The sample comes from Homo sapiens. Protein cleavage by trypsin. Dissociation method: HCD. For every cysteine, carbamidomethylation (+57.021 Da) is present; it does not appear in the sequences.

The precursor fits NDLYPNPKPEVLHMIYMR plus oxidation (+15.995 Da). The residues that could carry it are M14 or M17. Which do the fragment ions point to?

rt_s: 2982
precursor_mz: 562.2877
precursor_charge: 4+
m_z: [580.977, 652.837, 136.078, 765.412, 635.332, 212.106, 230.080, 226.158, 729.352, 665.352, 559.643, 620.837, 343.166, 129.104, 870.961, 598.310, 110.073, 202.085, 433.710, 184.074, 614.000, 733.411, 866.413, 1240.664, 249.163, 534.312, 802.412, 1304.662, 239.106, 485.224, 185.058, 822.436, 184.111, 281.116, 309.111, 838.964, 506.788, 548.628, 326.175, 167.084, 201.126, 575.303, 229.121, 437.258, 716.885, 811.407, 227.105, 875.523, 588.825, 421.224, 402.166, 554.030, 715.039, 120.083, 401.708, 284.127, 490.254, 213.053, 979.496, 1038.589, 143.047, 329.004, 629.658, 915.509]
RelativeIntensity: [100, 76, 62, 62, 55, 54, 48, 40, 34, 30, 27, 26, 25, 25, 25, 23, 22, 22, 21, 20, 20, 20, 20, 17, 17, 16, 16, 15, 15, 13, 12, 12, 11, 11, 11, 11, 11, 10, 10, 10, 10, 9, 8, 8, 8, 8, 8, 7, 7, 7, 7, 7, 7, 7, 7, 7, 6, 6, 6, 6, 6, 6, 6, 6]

When tested against y3 at 485.224 and y4 at 598.310, the placement at M17 holds and the placement at M14 does not. The modification lies on M17, hence NDLYPNPKPEVLHMIYM[+15.9949]R.

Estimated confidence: secure, 99%
Marked peaks:
110.073,Imm-H
136.078,Imm-Y
184.111,int. PN-CO
201.126,int. DL-CO
202.085,a2
212.106,int. PN
213.053,b2-NH3
226.158,int. PK
227.105,int. PE
229.121,int. DL
230.080,b2
326.175,int. PEV
343.166,b3
401.708,y6-CH4SO(2+)
421.224,y3-CH4SO
433.710,y6(2+)
437.258,int. PNPK
485.224,y3
490.254,y7(2+)
534.312,y4-CH4SO
548.628,y13(3+)
580.977,y14(3+)
598.310,y4
620.837,y10-CH4SO(2+)
635.332,y15(3+)
652.837,y10(2+)
665.352,y5-CH4SO
716.885,y11(2+)
729.352,y5
733.411,y12-CH4SO(2+)
765.412,y12(2+)
802.412,y6-CH4SO
822.436,y13(2+)
838.964,y14-CH4SO(2+)
866.413,y6
870.961,y14(2+)
979.496,y7
1240.664,y10-CH4SO
1304.662,y10